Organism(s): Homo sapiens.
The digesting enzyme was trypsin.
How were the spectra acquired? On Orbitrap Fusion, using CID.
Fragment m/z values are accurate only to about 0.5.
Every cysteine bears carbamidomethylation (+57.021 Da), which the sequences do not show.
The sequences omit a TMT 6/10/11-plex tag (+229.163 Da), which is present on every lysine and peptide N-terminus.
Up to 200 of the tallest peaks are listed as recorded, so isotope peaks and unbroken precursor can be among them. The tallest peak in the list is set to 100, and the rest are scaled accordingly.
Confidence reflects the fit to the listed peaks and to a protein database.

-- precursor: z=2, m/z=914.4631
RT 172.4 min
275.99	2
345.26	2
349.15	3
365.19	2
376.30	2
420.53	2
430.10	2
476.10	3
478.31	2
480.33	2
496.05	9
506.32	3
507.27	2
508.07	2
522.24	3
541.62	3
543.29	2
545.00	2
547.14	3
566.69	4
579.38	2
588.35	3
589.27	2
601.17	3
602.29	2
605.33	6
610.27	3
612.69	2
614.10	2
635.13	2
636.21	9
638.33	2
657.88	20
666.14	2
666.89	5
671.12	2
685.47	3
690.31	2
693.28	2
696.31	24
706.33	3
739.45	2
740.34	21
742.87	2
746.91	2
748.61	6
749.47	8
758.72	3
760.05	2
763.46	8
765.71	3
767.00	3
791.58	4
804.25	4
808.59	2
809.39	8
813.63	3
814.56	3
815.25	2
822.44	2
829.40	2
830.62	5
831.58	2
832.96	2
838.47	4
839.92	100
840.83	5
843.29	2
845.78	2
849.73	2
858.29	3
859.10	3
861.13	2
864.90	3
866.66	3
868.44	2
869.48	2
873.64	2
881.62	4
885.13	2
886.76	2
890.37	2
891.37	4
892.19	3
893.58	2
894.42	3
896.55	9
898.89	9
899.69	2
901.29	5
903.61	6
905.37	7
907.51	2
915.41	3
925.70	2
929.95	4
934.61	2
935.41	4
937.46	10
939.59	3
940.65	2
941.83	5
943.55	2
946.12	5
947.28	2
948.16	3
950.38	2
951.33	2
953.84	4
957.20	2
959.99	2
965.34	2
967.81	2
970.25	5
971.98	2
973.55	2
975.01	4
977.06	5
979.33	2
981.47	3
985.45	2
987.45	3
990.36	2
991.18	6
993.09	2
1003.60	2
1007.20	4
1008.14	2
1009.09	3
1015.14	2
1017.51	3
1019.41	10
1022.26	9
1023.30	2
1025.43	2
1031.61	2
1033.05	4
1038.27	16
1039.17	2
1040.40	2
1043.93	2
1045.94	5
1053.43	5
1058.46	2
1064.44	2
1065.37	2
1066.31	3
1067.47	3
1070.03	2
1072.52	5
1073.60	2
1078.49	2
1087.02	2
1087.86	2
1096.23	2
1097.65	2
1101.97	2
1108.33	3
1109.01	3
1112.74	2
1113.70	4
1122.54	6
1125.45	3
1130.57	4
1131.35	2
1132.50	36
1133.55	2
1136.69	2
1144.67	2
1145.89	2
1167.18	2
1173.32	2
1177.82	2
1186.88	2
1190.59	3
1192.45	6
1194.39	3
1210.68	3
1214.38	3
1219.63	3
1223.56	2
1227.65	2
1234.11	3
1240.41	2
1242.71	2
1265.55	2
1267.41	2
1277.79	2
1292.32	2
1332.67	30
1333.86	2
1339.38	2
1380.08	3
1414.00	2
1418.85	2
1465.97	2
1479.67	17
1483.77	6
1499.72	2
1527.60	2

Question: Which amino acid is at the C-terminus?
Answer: The residue is methionine (M).

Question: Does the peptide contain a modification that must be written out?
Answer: No modifications to list.

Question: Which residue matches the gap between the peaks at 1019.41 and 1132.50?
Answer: With a residue mass of 113.08, leucine or isoleucine (L/I) matches the gap of 113.09.

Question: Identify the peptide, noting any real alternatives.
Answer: DPYTGQQISLFQAM - firm

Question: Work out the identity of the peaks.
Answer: b8 = 1132.50, b10 = 1332.67, y6 = 696.31, b11 = 1479.67, y8 = 937.46, b7 = 1019.41, y4 = 496.05, b5 = 763.46, y7 = 809.39, y13 = 1483.77, b3 = 605.33, y10 = 1122.54, b6 = 891.37, b9 = 1219.63, b4 = 706.33, y3 = 349.15, b6 isotope = 892.19, b8 isotope = 1133.55, y11 = 1223.56, b10 isotope = 1333.86

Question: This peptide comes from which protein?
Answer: Plectin (PLEC, Q15149), residues 2916 to 2929; the same sequence is also encoded elsewhere (other genes: 1).